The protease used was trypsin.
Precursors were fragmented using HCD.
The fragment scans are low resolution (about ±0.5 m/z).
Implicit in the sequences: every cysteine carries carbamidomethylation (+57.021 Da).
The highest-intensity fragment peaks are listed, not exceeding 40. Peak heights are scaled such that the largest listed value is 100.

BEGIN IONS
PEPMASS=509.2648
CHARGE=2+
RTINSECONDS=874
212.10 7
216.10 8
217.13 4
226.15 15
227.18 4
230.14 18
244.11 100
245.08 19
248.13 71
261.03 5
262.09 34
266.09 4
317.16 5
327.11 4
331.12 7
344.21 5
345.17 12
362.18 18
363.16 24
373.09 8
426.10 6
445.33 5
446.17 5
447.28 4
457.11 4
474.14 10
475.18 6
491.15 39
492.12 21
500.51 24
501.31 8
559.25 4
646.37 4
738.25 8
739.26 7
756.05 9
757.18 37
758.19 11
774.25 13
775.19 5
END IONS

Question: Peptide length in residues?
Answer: Number of residues: 9.

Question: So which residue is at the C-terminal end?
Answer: The residue is lysine (K).

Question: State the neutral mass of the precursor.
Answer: 1016.515 Da, from (m/z − 1.00728) × 2.

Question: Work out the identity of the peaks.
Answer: 244.11 y2, 345.17 y6 2+, 445.33 y8 2+, 216.10 b2, 774.25 b7, 226.15 y2-H2O, 426.10 b4-H2O, 500.51 precursor-H2O 2+, 775.19 b7 isotope

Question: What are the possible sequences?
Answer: QSIDSKDPK
Conf.: highly likely

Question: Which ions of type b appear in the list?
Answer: b2 and b7.

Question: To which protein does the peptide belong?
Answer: Sporulation delaying protein C (sdpC, O34344), residues 99 to 107.

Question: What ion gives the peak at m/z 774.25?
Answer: m/z 774.25 represents b7, namely the first 7 residues (QSIDSKD), charge 1+.